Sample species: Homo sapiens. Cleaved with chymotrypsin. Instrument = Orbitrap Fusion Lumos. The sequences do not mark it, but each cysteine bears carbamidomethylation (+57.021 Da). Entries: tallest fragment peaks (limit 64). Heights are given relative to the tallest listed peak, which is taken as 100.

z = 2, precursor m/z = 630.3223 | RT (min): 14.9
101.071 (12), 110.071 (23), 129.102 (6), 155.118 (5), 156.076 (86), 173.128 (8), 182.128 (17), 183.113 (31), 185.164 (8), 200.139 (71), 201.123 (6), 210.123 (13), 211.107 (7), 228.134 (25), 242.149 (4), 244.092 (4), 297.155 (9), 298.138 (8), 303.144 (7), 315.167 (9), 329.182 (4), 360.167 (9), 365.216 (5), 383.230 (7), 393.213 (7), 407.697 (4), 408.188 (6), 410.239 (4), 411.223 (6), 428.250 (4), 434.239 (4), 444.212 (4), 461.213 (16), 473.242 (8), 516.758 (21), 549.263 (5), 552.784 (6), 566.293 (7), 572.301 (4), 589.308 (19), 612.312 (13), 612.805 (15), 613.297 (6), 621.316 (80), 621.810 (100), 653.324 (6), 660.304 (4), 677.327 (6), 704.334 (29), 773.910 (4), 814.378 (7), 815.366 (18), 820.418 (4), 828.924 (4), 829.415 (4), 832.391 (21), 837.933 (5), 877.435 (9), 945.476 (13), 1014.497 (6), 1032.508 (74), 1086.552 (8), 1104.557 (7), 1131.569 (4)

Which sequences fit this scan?
QVSLQDKTGFH, probability 99%

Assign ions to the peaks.
- y1, 156.076
- y2, 303.144
- y3, 360.167
- y4, 461.213
- y5, 589.308
- y6, 704.334
- y7, 832.391
- y8, 945.476
- y8^2, 473.242
- y9, 1032.508
- y9^2, 516.758
- y10, 1131.569
- y10^2, 566.293
- b2, 228.134
- b3, 315.167
- b4, 428.250
- b10, 1104.557
- b10^2, 552.784
- y7-H2O, 814.378
- y7-NH3, 815.366
- y7-H2O^2, 407.697
- y7-NH3^2, 408.188
- y9-H2O, 1014.497
- b2-H2O, 210.123
- b2-NH3, 211.107
- b3-H2O, 297.155
- b3-NH3, 298.138
- b4-H2O, 410.239
- b4-NH3, 411.223
- b6-H2O, 653.324
- b10-H2O, 1086.552
- a1, 101.071
- a2, 200.139
- precursor-H2O^2, 621.316
- precursor-NH3^2, 621.810
- internal SL-CO, 173.128
- internal SL-H2O, 183.113
- internal SL, 201.123
- internal LQ, 242.149
- internal QD, 244.092
- internal SLQ, 329.182
- internal KTGF, 434.239
- imm. H, 110.071

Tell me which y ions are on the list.
y1, y2, y3, y4, y5, y6, y7, y8, y9 and y10.